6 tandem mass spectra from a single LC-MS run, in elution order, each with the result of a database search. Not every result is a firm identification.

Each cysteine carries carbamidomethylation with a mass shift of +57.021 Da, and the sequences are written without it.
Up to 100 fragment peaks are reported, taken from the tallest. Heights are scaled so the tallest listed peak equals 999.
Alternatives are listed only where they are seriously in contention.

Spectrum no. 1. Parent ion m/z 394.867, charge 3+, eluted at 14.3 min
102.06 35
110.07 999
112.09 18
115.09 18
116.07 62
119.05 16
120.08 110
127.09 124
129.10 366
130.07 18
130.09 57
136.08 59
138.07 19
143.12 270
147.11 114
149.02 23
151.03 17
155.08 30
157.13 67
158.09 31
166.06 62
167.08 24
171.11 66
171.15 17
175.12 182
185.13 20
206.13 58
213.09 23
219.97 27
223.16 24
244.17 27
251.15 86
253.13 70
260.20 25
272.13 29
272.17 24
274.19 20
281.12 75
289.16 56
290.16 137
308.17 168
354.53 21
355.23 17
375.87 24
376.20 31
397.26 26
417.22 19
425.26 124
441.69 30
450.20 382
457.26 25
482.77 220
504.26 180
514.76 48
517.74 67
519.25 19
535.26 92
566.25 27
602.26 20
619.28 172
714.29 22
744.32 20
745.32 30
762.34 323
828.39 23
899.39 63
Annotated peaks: 175.12 -> y1 | 289.16 -> y2 | 417.22 -> y3 | 504.26 -> y4 | 619.28 -> y5 | 762.34 -> y6 | 450.20 -> y7²⁺ | 535.26 -> y9²⁺ | 171.11 -> b2 | 158.09 -> y1-NH3 | 272.13 -> y2-NH3 | 602.26 -> y5-NH3 | 744.32 -> y6-H2O | 745.32 -> y6-NH3 | 441.69 -> y7-NH3²⁺ | 143.12 -> a2 | 223.16 -> internal IH-CO | 251.15 -> internal IH | 253.13 -> internal HE[Methyl]-CO | 281.12 -> internal HE[Methyl] | 308.17 -> internal GIH | 110.07 -> imm(H) | 112.09 -> imm(R-NH3)
Top candidate: LGIHE[Methyl]DSQNR
Confidence in the match: 90%
Explained intensity: 59% | Cleavages seen: 9 of 9

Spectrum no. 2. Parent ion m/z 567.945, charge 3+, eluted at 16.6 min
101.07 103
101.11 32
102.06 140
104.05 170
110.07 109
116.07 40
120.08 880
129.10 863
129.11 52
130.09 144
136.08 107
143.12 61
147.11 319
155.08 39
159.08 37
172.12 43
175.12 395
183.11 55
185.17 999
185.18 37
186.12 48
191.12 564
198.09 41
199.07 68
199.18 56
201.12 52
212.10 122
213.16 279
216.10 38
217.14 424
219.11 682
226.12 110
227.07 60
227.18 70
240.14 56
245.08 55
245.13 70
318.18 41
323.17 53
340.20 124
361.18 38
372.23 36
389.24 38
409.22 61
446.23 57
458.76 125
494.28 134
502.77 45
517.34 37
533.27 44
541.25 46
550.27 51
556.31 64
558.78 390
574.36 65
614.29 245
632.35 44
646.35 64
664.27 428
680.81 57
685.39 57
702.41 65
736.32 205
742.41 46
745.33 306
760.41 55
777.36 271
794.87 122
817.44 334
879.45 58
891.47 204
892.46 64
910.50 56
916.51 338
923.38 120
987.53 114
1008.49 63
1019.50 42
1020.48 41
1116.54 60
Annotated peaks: 175.12 -> y1 | 361.18 -> y3 | 664.27 -> y5 | 777.36 -> y6 | 1019.50 -> y8 | 1116.54 -> y9 | 558.78 -> y9²⁺ | 680.81 -> y11²⁺ | 745.33 -> y12²⁺ | 794.87 -> y13²⁺ | 213.16 -> b2 | 550.27 -> y9-NH3²⁺ | 614.29 -> y10-H2O²⁺ | 736.32 -> y12-H2O²⁺ | 185.17 -> a2 | 340.20 -> internal PNK | 101.11 -> imm(K) | 102.06 -> imm(E) | 129.11 -> imm(R)
Top candidate: IVEDEPNKICE[Methyl]ADR
Confidence in the match: 85%
Explained intensity: 34% | Cleavages seen: 9 of 13

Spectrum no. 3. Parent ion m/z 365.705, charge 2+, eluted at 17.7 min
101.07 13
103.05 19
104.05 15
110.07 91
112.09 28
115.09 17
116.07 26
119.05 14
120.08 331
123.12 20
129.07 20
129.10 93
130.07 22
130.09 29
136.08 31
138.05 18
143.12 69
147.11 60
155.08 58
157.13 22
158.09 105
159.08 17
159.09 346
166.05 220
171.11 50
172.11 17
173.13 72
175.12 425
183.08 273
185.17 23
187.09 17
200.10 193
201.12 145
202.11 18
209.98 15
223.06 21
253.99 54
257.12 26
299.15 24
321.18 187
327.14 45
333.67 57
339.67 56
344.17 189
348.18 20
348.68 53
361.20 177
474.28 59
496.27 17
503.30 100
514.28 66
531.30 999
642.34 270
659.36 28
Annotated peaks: nothing assigned
Top candidate: unidentified

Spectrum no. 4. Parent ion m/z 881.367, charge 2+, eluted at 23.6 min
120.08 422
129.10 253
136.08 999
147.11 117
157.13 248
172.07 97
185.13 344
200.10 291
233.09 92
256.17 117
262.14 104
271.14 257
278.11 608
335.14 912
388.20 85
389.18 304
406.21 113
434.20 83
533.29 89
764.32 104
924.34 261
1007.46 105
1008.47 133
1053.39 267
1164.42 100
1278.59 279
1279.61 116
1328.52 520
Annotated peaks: 147.11 -> y1 | 262.14 -> y2 | 764.32 -> y6 | 924.34 -> y7 | 1053.39 -> y8 | 1328.52 -> y10 | 278.11 -> b2 | 335.14 -> b3 | 434.20 -> b4 | 129.10 -> y1-H2O | 1164.42 -> y9-NH3 | 406.21 -> a4 | 172.07 -> internal NG | 200.10 -> internal QA | 271.14 -> internal NGV | 120.08 -> imm(F) | 136.08 -> imm(Y)
Top candidate: YNGVFQECCQAE[Methyl]DK
Confidence in the match: 80%

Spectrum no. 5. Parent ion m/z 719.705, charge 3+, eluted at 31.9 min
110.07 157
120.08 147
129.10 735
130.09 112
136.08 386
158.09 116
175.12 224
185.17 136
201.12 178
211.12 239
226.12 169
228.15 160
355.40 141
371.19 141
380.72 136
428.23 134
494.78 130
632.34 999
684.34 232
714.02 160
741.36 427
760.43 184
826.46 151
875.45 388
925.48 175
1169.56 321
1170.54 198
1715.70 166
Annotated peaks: 175.12 -> y1 | 632.34 -> y6 | 760.43 -> y7 | 380.72 -> y7²⁺ | 875.45 -> y8 | 494.78 -> y9²⁺ | 228.15 -> b2 | 684.34 -> b6 | 741.36 -> b7 | 371.19 -> b7²⁺ | 925.48 -> b9 | 1169.56 -> b11 | 158.09 -> y1-NH3 | 211.12 -> b2-NH3 | 714.02 -> p-NH3³⁺ | 120.08 -> imm(F)
Top candidate: ARPFPDGLAEDIDKGE[Methyl]VSAR
Confidence in the match: 35%

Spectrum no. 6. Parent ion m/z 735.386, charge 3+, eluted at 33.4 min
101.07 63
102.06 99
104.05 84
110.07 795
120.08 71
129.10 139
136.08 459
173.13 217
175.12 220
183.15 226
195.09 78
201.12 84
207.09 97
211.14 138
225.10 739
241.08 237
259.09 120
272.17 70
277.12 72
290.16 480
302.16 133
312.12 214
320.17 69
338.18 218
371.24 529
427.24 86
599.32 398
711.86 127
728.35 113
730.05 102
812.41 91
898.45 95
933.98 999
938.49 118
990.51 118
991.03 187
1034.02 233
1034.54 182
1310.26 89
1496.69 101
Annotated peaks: 175.12 -> y1 | 272.17 -> y2 | 371.24 -> y3 | 711.86 -> y12²⁺ | 933.98 -> y16²⁺ | 990.51 -> y17²⁺ | 1034.02 -> y18²⁺ | 225.10 -> b2 | 338.18 -> b3 | 207.09 -> b2-H2O | 320.17 -> b3-H2O | 173.13 -> internal SL-CO | 183.15 -> internal LP-CO | 201.12 -> internal SL | 211.14 -> internal LP | 101.07 -> imm(Q) | 104.05 -> imm(M) | 110.07 -> imm(H) | 120.08 -> imm(F)
Top candidate: HSLPFSLPSQME[Methyl]PRPDVPR
Confidence in the match: 20%
Also possible: HSLPFSLPSQMEPRPD[Methyl]VPR (prob. 10%); HSLPFSLPSQMEPR[Methyl]PDVPR (prob. 5%)
The doubt is over which residue is modified.

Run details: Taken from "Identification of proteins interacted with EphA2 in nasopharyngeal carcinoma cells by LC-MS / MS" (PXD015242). organism=Homo sapiens. NP-40 lysates of 5-8F cells; anti-EphA2 co-immunoprecipitation with Protein G-Sepharose; SDS-PAGE with Coomassie staining; gel bands excised and in-gel trypsin digested; nanoLC-MS/MS on Q Exactive; Mascot search against Swiss-Prot human. Experimental condition: strain: 5-8F nasopharyngeal carcinoma cell line; material: cell lysate; health: nasopharyngeal carcinoma; extract: anti-EphA2 co-immunoprecipitate, SDS-PAGE in-gel tryptic digest. The digestion used trypsin. Fragmentation: HCD; instrument: Q Exactive.